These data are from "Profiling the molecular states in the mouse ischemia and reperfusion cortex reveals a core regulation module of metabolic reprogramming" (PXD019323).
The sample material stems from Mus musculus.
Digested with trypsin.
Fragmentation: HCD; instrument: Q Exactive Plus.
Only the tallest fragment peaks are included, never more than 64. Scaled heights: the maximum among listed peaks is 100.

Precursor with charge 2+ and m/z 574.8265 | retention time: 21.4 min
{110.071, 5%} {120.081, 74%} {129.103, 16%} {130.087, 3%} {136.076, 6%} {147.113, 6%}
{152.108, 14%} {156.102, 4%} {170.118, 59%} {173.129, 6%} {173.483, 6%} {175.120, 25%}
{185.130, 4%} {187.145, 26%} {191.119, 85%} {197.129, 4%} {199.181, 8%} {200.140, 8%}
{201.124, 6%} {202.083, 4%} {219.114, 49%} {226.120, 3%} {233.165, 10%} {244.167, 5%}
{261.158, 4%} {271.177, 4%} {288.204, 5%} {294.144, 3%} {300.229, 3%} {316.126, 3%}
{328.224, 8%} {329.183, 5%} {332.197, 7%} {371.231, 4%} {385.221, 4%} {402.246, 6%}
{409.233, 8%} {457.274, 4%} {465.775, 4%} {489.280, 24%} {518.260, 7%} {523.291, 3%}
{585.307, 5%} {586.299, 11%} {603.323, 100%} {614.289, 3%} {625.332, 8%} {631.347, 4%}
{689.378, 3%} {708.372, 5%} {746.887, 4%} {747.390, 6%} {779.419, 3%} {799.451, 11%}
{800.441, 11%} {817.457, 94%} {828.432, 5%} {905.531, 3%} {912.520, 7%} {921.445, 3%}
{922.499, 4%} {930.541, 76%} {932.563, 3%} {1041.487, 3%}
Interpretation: AFLK(hib)NSNLR 0.90
Modified residues: hydroxyisobutyrylation on K4 | Elemental formula: C51H85N15O15 | Precursor error: +3.0 ppm | Backbone bonds with an ion: 7 of 8 | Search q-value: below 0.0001 | Protein match: BDNF/NT-3 growth factors receptor (Ntrk2, P15209) | Order not fixed by the main ion series: A1-F2
Assigned peaks:
{110.071, 5%}(unknown) {120.081, 74%}(imm. F) {129.103, 16%}(unknown) {130.087, 3%}(unknown) {136.076, 6%}(unknown) {147.113, 6%}(unknown)
{152.108, 14%}(unknown) {156.102, 4%}(unknown) {170.118, 59%}(unknown) {173.129, 6%}(unknown) {173.483, 6%}(unknown) {175.120, 25%}(y1)
{185.130, 4%}(unknown) {187.145, 26%}(unknown) {191.119, 85%}(a2) {197.129, 4%}(unknown) {199.181, 8%}(unknown) {200.140, 8%}(unknown)
{201.124, 6%}(unknown) {202.083, 4%}(NS internal) {219.114, 49%}(b2) {226.120, 3%}(unknown) {233.165, 10%}(unknown) {244.167, 5%}(unknown)
{261.158, 4%}(unknown) {271.177, 4%}(y2-NH3) {288.204, 5%}(y2) {294.144, 3%}(unknown) {300.229, 3%}(LK(hib)-CO internal) {316.126, 3%}(NSN internal)
{328.224, 8%}(LK(hib) internal) {329.183, 5%}(K(hib)N internal) {332.197, 7%}(b3) {371.231, 4%}(unknown) {385.221, 4%}(y3-NH3) {402.246, 6%}(y3)
{409.233, 8%}(y6 2+) {457.274, 4%}(unknown) {465.775, 4%}(y7 2+) {489.280, 24%}(y4) {518.260, 7%}(unknown) {523.291, 3%}(unknown)
{585.307, 5%}(y5-H2O) {586.299, 11%}(y5-NH3) {603.323, 100%}(y5) {614.289, 3%}(unknown) {625.332, 8%}(unknown) {631.347, 4%}(unknown)
{689.378, 3%}(unknown) {708.372, 5%}(unknown) {746.887, 4%}(unknown) {747.390, 6%}(unknown) {779.419, 3%}(unknown) {799.451, 11%}(y6-H2O)
{800.441, 11%}(unknown) {817.457, 94%}(y6) {828.432, 5%}(unknown) {905.531, 3%}(unknown) {912.520, 7%}(unknown) {921.445, 3%}(unknown)
{922.499, 4%}(unknown) {930.541, 76%}(y7) {932.563, 3%}(unknown) {1041.487, 3%}(unknown)